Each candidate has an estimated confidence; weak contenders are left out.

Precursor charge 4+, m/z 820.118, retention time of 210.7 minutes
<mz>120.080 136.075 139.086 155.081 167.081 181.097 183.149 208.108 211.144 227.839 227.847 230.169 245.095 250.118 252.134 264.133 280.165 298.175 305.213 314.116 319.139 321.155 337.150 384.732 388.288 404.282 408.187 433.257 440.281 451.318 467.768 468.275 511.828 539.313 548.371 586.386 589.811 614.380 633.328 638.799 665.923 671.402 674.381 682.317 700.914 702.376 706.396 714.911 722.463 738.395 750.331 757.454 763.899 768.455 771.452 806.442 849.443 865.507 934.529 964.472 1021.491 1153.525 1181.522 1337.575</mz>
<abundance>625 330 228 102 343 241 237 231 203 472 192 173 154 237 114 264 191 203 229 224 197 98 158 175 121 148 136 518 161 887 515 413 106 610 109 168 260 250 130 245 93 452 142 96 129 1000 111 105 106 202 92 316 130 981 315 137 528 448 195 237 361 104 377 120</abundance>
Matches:
  [TMTpro]-YAYFN[Deamidated]GC[Carbamidomethyl]S[Phospho]SPTAPLSPM[Oxidation]S[Phospho]PPGYK[TMTpro]	high, 90%
Chemical formula: C129[13C]14H213N27[15N]4O48P2S2 | Explained intensity: 69% | Order not shown by the fragments: S8-L14, P16-S18
Fragment ions: b_3 = 702.376 | y_4 = 768.455 | y_1 = 451.318 | imm F = 120.080 | b_2 = 539.313 | b_4 = 849.443 | y_5^2 = 433.257 | y_6-H3PO4^2 = 467.768 | y_3 = 671.402 | y_5 = 865.507 | b_1 = 468.275 | b_7 = 1181.522 | b_6 = 1021.491 | imm Y = 136.075 | y_8-H3PO4^2 = 589.811 | y_2 = 614.380 | y_8^2 = 638.799 | internal PL-CO = 183.149 | b_5 = 964.472 | cleaved tag = 305.213 | internal PL = 211.144 | internal PLS = 298.175 | y_11-H3PO4^2 = 738.395 | y_6-H3PO4 = 934.529 | internal PLS-H2O = 280.165 | y_4^2 = 384.732 | a_1 = 440.281 | internal PM[Oxidation] = 245.095 | a_3 = 674.381 | y_9-H3PO4^2 = 633.328 | b_9-H3PO4 = 1337.575 | internal PPG = 252.134 | a_7 = 1153.525 | internal PG = 155.081 | y_9^2 = 682.317

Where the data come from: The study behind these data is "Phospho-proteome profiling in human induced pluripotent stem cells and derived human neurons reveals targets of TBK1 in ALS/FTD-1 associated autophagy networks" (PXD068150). Source species: Homo sapiens. Cell pellets lysed in guanidine HCl, reduced, alkylated, LysC/trypsin digested, TMTpro 18-plex labelled and pooled; TiO2 phosphopeptide enrichment with flow-through kept; high-pH reversed-phase fractionation; Orbitrap LC-MS/MS with HCD MS2. Conditions of this sample: method: TMTpro 18-plex, Orbitrap HCD MS2. Protein cleavage by trypsin. Fragment ions were generated by HCD.